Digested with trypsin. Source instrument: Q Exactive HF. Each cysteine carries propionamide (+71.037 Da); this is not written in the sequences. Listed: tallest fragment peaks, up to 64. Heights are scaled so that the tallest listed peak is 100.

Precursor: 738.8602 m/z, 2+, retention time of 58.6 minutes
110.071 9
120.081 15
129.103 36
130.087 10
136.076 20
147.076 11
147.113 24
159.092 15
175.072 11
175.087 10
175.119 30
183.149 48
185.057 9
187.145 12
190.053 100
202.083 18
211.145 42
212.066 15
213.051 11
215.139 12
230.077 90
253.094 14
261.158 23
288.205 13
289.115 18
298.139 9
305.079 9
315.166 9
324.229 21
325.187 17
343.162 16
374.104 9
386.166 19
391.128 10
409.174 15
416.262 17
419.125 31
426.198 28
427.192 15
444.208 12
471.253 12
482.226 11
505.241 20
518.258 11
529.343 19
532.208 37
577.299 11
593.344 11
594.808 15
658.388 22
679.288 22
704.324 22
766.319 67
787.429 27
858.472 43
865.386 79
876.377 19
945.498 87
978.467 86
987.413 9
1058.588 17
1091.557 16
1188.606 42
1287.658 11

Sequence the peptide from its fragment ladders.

Precursor neutral mass is 1475.706 Da (m/z 738.8602, charge state 2+).

y-ion ladder, read starting at the C-terminus, from H2O plus a proton (19.018):
y1 147.113: +128.095 = K
y 505.241: +358.128 = residues not identified by this step
y 679.288: +174.047 = C(+71.04)
y 766.319: +87.031 = S
y 865.386: +99.067 = V
y 978.467: +113.081 = L/I
y 1091.557: +113.090 = L/I
y 1188.606: +97.049 = P
Delta (MH+ - last y): 288.11 = maybe C(+71.04) + N; order not shown

b series, N-terminal residue first, counted from a proton (1.007):
b 175.072: +174.065 = perhaps C(+71.04), or S + S
b 289.115: +114.043 = N
b 386.166: +97.051 = P

Sequence with mass gaps: {174.065}NPLLVSC{358.128}K. L stands for leucine or isoleucine, which have the same mass.

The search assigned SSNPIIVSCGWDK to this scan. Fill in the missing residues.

SS weighs 174.064, for the gap of 174.065.
GWD weighs 358.128, for the gap of 358.128.
Whole peptide: calculated 1475.708 Da, measured 1475.706.

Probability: 0.99
Annotated peaks:
129.103 y1-H2O
130.087 y1-NH3
147.076 a2
147.113 y1
159.092 imm W
175.072 b2
289.115 b3
324.229 int. PII
325.187 int. NPI
386.166 b4
482.226 b5-NH3
505.241 y4
594.808 y10 2+
679.288 y5
766.319 y6
865.386 y7
978.467 y8
1091.557 y9
1188.606 y10